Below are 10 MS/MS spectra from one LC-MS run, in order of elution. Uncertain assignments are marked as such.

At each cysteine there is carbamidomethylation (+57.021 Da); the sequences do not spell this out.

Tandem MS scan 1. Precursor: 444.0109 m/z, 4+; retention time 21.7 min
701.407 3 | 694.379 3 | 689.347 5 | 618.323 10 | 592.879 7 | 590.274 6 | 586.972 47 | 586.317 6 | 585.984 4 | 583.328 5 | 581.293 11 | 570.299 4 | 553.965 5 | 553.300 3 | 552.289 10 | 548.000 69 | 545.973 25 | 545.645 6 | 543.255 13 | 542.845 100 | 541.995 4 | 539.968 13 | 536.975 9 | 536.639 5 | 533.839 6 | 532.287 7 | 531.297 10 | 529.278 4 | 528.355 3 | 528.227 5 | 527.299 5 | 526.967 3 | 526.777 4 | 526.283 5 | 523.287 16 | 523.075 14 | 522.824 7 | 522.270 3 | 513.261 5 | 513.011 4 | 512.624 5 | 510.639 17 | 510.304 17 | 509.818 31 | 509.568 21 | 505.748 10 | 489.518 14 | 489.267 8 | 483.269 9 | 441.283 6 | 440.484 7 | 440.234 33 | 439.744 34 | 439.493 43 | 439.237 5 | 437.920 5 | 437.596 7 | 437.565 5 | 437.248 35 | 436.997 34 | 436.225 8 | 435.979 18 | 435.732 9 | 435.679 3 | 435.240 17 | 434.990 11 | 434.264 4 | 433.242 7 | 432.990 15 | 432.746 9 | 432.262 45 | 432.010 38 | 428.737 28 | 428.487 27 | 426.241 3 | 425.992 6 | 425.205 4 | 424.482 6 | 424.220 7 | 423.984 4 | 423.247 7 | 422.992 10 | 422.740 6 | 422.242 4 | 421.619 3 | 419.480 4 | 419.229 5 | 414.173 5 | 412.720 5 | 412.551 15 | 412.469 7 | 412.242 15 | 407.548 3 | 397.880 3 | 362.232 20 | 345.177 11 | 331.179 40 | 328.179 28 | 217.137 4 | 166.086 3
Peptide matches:
#1 MIKGCVPGTKKRAITL [75%]
Assignments: y10^2 542.845, y15^3 548.000, y10^3 362.232, y14^3 13C 510.639, y14^3 510.304, b4-18 412.242, b6^2 345.177, b5 590.274, y10-18^2 533.839, b6 689.347, a2 217.137

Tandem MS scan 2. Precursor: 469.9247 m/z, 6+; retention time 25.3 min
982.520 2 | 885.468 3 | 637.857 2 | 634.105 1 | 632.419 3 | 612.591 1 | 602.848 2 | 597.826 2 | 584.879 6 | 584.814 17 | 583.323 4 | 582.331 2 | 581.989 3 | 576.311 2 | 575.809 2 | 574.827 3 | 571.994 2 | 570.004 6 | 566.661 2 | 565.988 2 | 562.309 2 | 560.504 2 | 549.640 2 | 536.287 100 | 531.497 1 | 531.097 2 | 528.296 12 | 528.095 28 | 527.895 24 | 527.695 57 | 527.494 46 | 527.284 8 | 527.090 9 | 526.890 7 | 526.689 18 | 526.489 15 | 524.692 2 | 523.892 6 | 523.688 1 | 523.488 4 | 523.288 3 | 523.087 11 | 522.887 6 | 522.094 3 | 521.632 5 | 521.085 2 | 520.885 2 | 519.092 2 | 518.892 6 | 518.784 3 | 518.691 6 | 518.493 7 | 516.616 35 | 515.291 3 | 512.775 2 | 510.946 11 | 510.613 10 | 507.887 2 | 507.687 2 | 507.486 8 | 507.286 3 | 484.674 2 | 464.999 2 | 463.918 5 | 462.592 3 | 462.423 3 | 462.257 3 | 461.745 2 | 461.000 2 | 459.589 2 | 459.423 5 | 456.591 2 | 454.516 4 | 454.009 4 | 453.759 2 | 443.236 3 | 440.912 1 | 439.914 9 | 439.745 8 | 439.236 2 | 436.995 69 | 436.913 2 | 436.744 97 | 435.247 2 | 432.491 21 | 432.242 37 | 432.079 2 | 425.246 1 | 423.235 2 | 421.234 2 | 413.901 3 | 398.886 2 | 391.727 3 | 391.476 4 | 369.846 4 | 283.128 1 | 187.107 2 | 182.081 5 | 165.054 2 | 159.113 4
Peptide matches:
#1 SVTKKPDLSDPVLKAKLAKGM[Oxidation]GHNTY [80%]
Assignments: b10^2 536.287, y14^3 516.616, b11^2 584.814, b10-18^2 527.284, b16^3 570.004, y1 182.081, y10^3 369.846, a2 159.113, y16^3 581.989, y15^3 549.640, b11-18^2 13C 576.311, b2 187.107, b11-18^2 575.809, b12^3 423.235, y2 283.128

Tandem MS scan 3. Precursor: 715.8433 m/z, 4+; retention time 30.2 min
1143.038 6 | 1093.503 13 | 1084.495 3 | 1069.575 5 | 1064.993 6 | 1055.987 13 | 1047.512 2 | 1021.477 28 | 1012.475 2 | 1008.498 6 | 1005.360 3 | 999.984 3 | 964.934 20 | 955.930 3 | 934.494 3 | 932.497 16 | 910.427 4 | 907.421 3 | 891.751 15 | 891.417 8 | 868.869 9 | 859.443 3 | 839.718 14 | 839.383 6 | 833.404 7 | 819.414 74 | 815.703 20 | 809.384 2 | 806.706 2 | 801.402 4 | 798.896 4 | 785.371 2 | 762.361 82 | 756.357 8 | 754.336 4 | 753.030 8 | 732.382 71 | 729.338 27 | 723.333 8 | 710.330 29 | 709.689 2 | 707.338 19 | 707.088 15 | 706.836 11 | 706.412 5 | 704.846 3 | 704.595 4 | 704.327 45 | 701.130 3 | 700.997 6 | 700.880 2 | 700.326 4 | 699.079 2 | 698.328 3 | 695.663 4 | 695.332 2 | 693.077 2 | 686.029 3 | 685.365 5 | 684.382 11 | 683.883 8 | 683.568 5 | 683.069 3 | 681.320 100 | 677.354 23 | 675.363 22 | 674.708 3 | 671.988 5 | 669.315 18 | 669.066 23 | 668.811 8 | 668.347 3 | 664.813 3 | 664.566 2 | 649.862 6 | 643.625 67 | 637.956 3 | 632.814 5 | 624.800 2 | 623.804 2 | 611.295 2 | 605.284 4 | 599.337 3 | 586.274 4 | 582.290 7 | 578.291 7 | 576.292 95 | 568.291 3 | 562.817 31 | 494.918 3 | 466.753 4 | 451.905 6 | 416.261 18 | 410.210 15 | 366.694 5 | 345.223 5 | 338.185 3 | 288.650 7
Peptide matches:
#1 VVRRRGVGEDGGDEGGCGDLSGVCARGL [99%]
PTMs: only the fixed ones
Calculated mass: 2859.3464 Da
Backbone bonds with an ion: 15 of 27
Protein's organism: Chlamydomonas reinhardtii
Assignments: b20^3 681.320, y5 576.292, b23^3 762.361, y8 819.414, y7 732.382, b19^3 643.625, b10^2 562.817, b21^3 710.330, b20^2 1021.477, b22^3 729.338, b13^2 677.354, y6 675.363, b24^3 815.703, b19^2 964.934, y4 416.261, y9 932.497, b26^3 13C 891.751, y8^2 410.210, b25^3 13C 839.718, b22^2 1093.503, b21-18^2 1055.987, y18^2 868.869, b26^3 891.417, y5^2 288.650, b23^2 1143.038, b21^2 1064.993, b25^3 839.383, b13^3 451.905, y3 345.223, y7^2 366.694, b27^3 910.427, y15^2 754.336, y9^2 466.753, b18^3 605.284, b16^2 798.896, b17^3 586.274, y8-18 801.402, y6^2 338.185, b18^2 907.421, b22-18^2 1084.495, b14^3 494.918, b19-18^2 955.930, b13-18^2 668.347, b20-18^2 1012.475

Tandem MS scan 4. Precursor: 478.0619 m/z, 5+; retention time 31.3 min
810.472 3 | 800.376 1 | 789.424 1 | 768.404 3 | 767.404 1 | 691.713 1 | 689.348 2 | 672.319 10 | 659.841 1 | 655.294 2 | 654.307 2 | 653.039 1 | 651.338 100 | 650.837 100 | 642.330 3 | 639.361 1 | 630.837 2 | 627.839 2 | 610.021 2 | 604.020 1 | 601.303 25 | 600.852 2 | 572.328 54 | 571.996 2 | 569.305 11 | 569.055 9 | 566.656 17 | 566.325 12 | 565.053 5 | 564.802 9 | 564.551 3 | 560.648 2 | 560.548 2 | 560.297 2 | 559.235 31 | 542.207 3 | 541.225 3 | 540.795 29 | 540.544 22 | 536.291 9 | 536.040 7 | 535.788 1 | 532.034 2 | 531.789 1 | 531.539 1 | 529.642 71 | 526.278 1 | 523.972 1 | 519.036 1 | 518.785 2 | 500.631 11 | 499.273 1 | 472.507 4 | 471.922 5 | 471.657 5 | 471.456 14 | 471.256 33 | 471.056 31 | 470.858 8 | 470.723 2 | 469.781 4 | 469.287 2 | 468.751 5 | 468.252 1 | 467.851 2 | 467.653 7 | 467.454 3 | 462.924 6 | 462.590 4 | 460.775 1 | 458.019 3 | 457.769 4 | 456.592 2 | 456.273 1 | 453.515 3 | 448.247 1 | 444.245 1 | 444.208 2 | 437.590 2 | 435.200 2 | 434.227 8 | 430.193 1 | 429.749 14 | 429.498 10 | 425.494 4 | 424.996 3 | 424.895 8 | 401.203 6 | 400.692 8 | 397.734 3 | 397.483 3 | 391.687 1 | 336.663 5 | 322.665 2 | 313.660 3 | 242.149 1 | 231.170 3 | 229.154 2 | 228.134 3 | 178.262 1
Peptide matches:
#1 INSDEIQSAVRPAKSAGPKHAPL [90%]
PTMs: none
Calculated mass: 2385.2765 Da
Backbone bonds with an ion: 7 of 22
Protein's organism: Chlamydomonas reinhardtii
Assignments: y16^3 529.642, y17^3 572.328, b5 559.235, y15^3 500.631, b6 672.319, b2 228.134, b5-17 542.207, b5-18 541.225, b6-18 654.307, y2 229.154, b6-17 655.294, y18^3 610.021, y19^3 653.039, b7 800.376, b4 430.193

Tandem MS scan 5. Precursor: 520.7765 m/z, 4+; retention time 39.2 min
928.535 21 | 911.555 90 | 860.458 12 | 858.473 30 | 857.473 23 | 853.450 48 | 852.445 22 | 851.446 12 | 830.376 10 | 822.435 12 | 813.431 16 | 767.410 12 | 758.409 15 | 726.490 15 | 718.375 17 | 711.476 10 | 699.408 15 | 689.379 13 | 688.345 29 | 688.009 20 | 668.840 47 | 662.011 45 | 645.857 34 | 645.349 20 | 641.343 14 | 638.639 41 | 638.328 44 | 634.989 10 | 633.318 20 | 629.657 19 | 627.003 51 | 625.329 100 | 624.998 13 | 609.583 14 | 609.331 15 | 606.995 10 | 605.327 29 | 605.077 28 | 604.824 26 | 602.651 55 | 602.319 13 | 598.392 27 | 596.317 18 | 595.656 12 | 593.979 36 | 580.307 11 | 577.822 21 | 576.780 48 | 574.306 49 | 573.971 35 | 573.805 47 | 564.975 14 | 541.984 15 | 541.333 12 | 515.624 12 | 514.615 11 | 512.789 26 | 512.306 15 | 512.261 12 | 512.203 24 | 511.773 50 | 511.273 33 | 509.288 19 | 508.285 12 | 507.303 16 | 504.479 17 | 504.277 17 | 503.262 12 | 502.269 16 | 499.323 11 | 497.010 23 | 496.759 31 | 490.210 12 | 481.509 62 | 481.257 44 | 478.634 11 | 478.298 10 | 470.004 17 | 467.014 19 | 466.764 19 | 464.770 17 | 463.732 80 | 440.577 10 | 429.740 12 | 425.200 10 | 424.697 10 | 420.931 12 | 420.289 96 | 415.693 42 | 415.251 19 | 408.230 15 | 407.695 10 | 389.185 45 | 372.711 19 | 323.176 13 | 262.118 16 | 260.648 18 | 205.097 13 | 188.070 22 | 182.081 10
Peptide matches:
#1 TGHLVHVAIPESRGQHVGW [99%]
PTMs: none
Calculated mass: 2079.0762 Da
Backbone bonds with an ion: 11 of 18
Protein's organism: Chlamydomonas reinhardtii
Assignments: y8^2 463.732, y17^4 13C 481.509, b16^3 13C 574.306, y10^2 576.780, y12^2 668.840, y17^4 481.257, b16^3 573.971, b9 928.535, b11^2 577.822, b6 645.349, y11^2 633.318, b7^2 372.711, b9^2 464.770, y13^2 718.375, y2 262.118, b8^2 408.230, y17^3 641.343, y1 205.097, b6^2 323.176, b16-18^2 851.446, b16^2 860.458, b5 508.285, y16^3 595.656, b17^3 606.995

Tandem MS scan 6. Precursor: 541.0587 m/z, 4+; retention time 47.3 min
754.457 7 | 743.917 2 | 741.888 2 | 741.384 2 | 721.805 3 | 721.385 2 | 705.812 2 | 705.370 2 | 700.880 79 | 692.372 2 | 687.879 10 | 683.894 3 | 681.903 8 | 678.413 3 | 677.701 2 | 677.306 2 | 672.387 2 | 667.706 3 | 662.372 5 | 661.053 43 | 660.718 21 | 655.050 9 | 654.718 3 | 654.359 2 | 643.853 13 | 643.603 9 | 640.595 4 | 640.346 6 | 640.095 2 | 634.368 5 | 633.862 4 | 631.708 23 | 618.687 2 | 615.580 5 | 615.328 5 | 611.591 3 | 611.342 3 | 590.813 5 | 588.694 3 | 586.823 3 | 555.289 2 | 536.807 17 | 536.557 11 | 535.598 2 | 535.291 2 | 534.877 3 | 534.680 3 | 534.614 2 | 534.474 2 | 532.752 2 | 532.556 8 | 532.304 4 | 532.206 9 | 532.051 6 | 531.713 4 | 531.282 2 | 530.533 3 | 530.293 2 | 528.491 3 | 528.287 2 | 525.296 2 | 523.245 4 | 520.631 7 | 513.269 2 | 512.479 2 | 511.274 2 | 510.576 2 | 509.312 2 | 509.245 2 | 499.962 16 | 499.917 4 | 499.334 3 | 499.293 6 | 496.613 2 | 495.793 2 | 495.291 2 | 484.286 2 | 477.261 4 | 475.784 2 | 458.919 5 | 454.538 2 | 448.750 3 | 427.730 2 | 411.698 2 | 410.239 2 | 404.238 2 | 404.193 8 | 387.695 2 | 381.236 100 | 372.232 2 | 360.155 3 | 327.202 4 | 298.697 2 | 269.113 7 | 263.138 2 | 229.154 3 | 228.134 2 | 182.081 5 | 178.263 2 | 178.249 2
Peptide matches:
#1 IGRYKPQTVELDTRIKPF [35%]
Assignments: y6^2 381.236, b12^2 700.880, precursor-18^4 13C 536.807, precursor-18^4 536.557, internal-TRIK 499.334, b10^2 586.823, y2 263.138, y8^2 13C 495.793, b12-17^2 692.372, y8^2 495.291, y6-18^2 372.232

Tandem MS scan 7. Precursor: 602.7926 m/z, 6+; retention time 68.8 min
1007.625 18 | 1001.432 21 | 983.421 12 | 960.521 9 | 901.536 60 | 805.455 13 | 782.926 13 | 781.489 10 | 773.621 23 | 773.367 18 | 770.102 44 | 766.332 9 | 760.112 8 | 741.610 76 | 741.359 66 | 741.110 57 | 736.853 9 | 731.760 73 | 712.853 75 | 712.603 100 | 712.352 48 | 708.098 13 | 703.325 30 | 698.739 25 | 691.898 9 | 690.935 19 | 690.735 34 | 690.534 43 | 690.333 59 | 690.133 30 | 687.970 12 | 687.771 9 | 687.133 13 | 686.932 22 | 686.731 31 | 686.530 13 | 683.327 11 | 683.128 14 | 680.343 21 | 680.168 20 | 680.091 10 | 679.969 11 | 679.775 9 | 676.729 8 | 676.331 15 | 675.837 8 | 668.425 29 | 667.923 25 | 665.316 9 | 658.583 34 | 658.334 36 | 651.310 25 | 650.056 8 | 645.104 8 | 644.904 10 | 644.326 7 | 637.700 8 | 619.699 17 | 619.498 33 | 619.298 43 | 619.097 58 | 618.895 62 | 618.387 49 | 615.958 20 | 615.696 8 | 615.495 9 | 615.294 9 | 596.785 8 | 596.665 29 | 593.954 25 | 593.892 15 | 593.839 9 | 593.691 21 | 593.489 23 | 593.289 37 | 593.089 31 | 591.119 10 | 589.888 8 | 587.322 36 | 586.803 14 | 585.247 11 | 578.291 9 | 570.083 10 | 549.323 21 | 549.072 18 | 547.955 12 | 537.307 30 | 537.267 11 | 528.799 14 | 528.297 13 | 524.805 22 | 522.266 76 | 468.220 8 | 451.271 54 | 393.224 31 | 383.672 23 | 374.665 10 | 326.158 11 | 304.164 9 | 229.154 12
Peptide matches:
#1 RNSETNPEKRCYPGGVFDPLKLASEDEERAF [60%]
Assignments: y4 522.266, y3 393.224, b18^3 703.325, y5 651.310, y6^2 383.672, b16^3 615.958, b20^3 773.367, y5^2 326.158, y6-18^2 374.665, y6 766.332

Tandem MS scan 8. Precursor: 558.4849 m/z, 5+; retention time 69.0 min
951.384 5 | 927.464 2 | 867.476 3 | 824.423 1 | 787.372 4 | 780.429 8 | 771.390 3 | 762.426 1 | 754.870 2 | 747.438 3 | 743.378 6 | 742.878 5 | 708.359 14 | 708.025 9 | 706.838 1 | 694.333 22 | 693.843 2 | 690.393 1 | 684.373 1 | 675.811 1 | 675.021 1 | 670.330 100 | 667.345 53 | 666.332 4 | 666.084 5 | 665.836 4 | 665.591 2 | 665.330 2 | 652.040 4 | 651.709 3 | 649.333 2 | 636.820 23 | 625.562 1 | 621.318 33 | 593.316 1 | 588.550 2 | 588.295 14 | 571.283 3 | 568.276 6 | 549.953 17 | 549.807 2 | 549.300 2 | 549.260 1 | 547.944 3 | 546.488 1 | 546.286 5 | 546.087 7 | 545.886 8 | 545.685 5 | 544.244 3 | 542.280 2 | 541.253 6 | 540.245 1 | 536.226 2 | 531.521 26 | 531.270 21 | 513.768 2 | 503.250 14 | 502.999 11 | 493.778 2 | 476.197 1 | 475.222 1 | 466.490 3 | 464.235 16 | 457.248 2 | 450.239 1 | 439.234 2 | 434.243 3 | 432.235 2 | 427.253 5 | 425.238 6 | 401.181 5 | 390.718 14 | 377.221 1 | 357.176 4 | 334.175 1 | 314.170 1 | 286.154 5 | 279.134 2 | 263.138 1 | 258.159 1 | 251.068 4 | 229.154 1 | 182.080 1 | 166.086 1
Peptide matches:
#1 KYFEVIM[Oxidation]VDPAHNAIRNDARINW [90%]
PTMs: oxidation on M7
Calculated mass: 2787.3915 Da
Backbone bonds with an ion: 7 of 22
Protein's organism: Chlamydomonas reinhardtii
Assignments: y17^3 670.330, b5 667.345, y16^3 621.318, y14^3 549.953, b7^2 464.235, y18^3 13C 708.359, y15^3 588.295, b6^2 390.718, y18^3 708.025, b6 780.429, precursor-64^5 13C 545.886, precursor-64^5 13C2 546.087, b4 568.276, precursor-64^5 545.685, y4-17^2 286.154, precursor-64^5 13C3 546.286, b9^2 571.283, b8^2 513.768, b7 927.464, b5-18 649.333, b3 439.234, internal-IM[Oxidation]VD 475.222, b5^2 334.175, y14^2 824.423

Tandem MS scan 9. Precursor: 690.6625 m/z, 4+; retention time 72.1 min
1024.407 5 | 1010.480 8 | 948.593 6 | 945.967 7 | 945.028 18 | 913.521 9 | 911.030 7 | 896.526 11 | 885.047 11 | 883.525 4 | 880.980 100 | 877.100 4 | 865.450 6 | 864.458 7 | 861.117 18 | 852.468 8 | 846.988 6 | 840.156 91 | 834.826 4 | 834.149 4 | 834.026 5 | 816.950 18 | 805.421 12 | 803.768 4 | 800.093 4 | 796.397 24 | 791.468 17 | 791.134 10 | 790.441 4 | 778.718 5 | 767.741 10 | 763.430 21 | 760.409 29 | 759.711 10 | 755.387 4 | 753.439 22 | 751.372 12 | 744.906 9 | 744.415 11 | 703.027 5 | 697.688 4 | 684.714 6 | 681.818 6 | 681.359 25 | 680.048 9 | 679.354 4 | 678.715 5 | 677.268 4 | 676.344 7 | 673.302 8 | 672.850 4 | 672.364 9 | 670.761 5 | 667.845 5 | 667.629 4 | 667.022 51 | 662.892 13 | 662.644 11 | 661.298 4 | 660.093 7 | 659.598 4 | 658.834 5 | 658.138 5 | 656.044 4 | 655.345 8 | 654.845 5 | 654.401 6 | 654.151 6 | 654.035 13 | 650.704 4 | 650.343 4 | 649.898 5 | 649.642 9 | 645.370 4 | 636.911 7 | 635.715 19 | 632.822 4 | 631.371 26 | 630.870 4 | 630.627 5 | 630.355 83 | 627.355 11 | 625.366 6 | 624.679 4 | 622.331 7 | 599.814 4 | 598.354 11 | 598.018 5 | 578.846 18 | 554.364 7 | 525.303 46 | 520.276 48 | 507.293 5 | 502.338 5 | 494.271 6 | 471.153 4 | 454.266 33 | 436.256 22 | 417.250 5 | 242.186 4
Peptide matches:
#1 IKFLPKLRYLPTPVTKIEQTARF [90%]
PTMs: none
Calculated mass: 2758.6262 Da
Backbone bonds with an ion: 10 of 22
Assignments: y21^3 840.156, y19^3 753.439, y20^3 13C 791.468, y6 751.372, y13^2 744.415, y20^3 791.134, b10^2 636.911, y5 622.331, y7 864.458, y4 494.271, b16^2 948.593, b14^2 834.026, b4 502.338, y11^2 645.370, b2 242.186

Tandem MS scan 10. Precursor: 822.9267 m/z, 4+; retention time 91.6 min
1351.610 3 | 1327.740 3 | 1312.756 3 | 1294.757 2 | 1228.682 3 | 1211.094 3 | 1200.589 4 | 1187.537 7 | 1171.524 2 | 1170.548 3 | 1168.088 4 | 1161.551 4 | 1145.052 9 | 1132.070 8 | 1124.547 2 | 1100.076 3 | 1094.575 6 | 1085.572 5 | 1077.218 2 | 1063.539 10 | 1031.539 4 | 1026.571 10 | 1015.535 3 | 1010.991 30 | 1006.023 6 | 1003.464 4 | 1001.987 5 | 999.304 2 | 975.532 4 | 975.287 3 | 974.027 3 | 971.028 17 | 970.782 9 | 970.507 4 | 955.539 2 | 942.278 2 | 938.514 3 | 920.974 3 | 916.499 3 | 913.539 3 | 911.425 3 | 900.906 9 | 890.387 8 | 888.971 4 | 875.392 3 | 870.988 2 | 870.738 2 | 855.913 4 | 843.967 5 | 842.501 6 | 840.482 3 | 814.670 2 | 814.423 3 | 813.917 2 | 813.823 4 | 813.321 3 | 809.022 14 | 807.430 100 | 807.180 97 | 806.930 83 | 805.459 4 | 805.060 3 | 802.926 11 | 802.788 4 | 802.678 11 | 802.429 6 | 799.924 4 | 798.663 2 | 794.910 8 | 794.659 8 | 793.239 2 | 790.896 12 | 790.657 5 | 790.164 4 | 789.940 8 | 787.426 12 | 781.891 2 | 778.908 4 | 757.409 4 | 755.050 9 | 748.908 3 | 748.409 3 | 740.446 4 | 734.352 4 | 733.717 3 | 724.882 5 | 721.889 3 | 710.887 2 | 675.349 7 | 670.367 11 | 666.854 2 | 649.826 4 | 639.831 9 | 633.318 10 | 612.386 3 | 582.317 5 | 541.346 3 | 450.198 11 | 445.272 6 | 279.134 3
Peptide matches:
#1 RITVAAQQSAHDAVM[Oxidation]DFILSGGDFVRQARL [90%]
PTMs: oxidation on M15
Calculated mass: 3287.6833 Da
Backbone bonds with an ion: 12 of 29
Assignments: precursor-64^4 13C2 807.430, precursor-64^4 13C 807.180, precursor-64^4 806.930, b10 1026.571, y19^2 1063.539, b12^2 639.831, y20^3 755.050, y20^2 1132.070, y14^2 789.940, b13^2 675.349, y18^2 1006.023, y7^2 445.272, b11^2 582.317, b14^2 724.882, y17^2 970.507, b16^2 855.913, y19-64^2 1031.539, b23^2 1200.589, b7 740.446, y16-64^2 888.971, y22^2 1211.094, y18-64^2 974.027, y16^2 920.974, b9-17 938.514, b5 541.346, y20-64^2 1100.076, b6 612.386, b9 955.539

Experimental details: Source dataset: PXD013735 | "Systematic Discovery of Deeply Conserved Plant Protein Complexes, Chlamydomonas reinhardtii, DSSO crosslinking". Organism(s): Chlamydomonas reinhardtii. Co-fractionation and crosslinking mass spectrometry to discover conserved protein complexes in Chlamydomonas reinhardtii. A native cell extract was separated by size exclusion chromatography. Each fraction was crosslinked with DSSO and digested with trypsin or chymotrypsin, and each digest was run twice. Native lysate fractionated on BioSep SEC-s-4000; fractions crosslinked with 0.5 mM DSSO for 1 h, ultrafiltered, reduced/alkylated, digested with trypsin or chymotrypsin, C18 desalted; Orbitrap Fusion Lumos, 135 min data-dependent MS2 (CID) and MS3 (HCD) crosslink method. Recorded for this sample: run type: fraction series; strain: UTEX 90; material: whole-cell native extract; treatment: DSSO crosslinking (0.5 mM, 1 hour); extract: size exclusion chromatography fraction of native extract; fraction: SEC fraction 6. Proteolysis was carried out with chymotrypsin. Instrument: Orbitrap Fusion Lumos; fragmentation: CID.